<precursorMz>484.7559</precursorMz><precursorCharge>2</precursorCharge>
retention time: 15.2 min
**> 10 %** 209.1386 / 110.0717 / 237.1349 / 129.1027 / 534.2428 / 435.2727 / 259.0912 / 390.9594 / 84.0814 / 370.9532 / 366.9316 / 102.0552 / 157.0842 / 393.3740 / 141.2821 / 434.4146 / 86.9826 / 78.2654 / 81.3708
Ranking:
1) HVVVKEEE (good)
Molecular formula: C42H69N11O15; Calculated monoisotopic mass: 967.4975 Da; Mass error: -0.2 ppm; Backbone bonds with an ion: 2 of 7; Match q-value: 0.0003; Protein: Small ribosomal subunit protein bS6 (rpsF, A0ABM5M320); Position in protein: 88-95; Species: Bacillus atrophaeus; Stretches of unproven order: H1-V2, K5-E8
What each peak is:
| m/z | ion |
|---|---|
| 84.0814 | Imm-K-NH3 |
| 102.0552 | Imm-E |
| 110.0717 | Imm-H |
| 209.1386 | a2+ |
| 237.1349 | b2+ |
| 259.0912 | y2-H2O+ |
| 435.2727 | b4+ |
| 534.2428 | y4+ |

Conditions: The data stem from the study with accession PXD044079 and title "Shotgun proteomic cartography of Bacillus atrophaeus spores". The sample originates from Bacillus atrophaeus ATCC 9372. The sample: strain: ATCC 9372; material: spores; extract: SDS-PAGE single band, trypsin digest. The proteins were cleaved with trypsin. The mass spectrometer used for acquisition was Q Exactive HF.